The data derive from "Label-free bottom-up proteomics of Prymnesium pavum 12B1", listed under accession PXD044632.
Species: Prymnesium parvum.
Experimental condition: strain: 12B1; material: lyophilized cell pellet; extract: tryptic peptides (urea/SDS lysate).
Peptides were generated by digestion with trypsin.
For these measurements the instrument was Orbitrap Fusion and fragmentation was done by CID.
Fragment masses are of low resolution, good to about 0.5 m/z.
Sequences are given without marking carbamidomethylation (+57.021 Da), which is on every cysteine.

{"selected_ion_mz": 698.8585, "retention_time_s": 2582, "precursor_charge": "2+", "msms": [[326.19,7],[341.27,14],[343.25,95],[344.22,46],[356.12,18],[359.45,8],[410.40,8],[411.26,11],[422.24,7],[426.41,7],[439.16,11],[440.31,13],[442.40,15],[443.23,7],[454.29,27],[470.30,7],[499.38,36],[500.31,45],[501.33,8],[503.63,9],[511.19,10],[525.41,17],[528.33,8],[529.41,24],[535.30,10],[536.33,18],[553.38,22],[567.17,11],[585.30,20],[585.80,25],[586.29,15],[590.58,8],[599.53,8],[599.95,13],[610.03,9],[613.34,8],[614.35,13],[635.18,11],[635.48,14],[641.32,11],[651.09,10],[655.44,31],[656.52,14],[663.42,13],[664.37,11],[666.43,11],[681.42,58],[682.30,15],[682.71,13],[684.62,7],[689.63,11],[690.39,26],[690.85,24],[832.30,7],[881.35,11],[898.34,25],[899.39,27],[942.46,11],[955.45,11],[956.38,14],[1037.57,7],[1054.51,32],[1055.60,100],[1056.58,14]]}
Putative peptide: AVQQDAEGVGVPAR
How sure: very likely
Elemental formula: C58H97N19O21 | Theoretical neutral mass: 1395.7106 Da | Precursor mass error: -5.9 ppm | Explained intensity: 25% | Cleavages seen: 6 of 13 | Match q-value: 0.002 | Species: Prymnesium parvum
Fragment assignments: y3 = 343.25, y5 = 499.38, b11 = 1054.51, y7 = 655.44, a6 = 585.30, y4 = 442.40, y7 isotope = 656.52, y13(2+) = 663.42, b10 = 955.45, b6 = 613.34, b4-NH3 = 410.40, y3-NH3 = 326.19, b11-NH3 = 1037.57